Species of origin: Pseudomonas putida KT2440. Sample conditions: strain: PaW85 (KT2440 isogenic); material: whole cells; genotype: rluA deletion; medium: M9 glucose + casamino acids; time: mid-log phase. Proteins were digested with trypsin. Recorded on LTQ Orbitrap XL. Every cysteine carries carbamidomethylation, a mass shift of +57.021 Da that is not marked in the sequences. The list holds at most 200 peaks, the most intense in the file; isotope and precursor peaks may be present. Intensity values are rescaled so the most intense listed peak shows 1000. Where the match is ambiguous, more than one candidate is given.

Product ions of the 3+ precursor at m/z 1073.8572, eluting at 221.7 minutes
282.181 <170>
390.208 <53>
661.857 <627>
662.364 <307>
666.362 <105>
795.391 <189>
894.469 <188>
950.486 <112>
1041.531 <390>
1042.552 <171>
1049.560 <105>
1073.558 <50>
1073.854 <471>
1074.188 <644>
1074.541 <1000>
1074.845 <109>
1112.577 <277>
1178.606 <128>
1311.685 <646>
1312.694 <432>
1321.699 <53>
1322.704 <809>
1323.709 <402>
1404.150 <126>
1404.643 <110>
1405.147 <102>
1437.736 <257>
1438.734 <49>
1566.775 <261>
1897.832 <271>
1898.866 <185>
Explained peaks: y5+ 666.362; y6+ +E 795.391; y7+ +V 894.469; y8+ +F 1041.531; y9+ +A 1112.577; y11+ +PL 1322.704; y11++ 661.857; y12+ +D 1437.736; y13+ +E 1566.775; y24++ 1404.150; b9+ 950.486; b10+ +V 1049.560; b11+ +E 1178.606; b17+ 1897.832; b3-H2O+ 282.181; precursor+++ 1073.854; y11++ isotope 662.364; precursor+++ isotope 1074.188; y11+ isotope 1323.709; y24++ isotope 1404.643; y24++ 2nd isotope 1405.147; y12+ isotope 1438.734
Top candidate: VSILHDGVEVESCEVEDPLAFVETFKDR
Reliability: 90%
PTMs: only the fixed ones
Precursor mass error: +1.7 ppm
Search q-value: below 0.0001
Protein's organism: Pseudomonas putida
Measured neutral mass: 3218.550 Da
Stretches of unproven order: V1-L4, H5-E9, S12-V15, P18-L19, T24-R28